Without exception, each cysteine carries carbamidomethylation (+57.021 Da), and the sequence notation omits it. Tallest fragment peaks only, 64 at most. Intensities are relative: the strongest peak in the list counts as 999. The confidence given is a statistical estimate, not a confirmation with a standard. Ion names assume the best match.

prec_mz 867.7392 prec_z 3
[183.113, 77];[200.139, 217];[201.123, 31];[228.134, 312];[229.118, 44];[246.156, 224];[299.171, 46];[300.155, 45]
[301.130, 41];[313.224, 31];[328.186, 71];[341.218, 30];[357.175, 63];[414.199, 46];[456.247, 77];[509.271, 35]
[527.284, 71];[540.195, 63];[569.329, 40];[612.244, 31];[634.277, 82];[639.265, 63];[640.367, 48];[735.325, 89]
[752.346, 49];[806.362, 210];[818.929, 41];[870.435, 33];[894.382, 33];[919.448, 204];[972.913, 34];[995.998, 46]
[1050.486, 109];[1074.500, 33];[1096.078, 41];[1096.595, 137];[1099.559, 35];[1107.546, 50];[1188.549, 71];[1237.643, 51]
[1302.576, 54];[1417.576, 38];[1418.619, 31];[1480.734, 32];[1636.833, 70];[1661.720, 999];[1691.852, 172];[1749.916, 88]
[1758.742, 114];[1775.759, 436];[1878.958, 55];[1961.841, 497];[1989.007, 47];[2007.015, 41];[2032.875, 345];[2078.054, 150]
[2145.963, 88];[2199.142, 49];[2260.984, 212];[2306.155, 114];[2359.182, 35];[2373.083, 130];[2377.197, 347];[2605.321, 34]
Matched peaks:
y2 246.156
y6 634.277
y7 735.325
y8 806.362
y9 919.448
y10 1050.486
y12 1302.576
y15 1661.720
y16 1775.759
y17 1961.841
y18 2032.875
y19 2145.963
y20 2260.984
b3 228.134
b4 341.218
b5 456.247
b6 569.329
b7 640.367
y16-NH3 1758.742
y17-NH3 2+ 972.913
a3 200.139
a4 313.224
internal-LD-CO 201.123
internal-LD 229.118
internal-DLA 300.155
internal-WN 301.130
internal-VLD 328.186
internal-PFDDH 612.244
Proposed peptide: GAVLDLAWNPFDDHMIATGSEDAR, confident
PTMs: none
Calculated monoisotopic mass: 2600.1966 Da
Share of listed intensity explained: 65%
Protein match: Coronin (NEMVEDRAFT_v1g12130, A7SAI2)
Location: 80-103
Protein's organism: Nematostella vectensis

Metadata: Sample origin: Nematostella vectensis. For digestion, trypsin was used. Mass spectrometer: Q Exactive. The peak lists were processed by MaxQuant, which moves fragments of known charge to their 1+ m/z.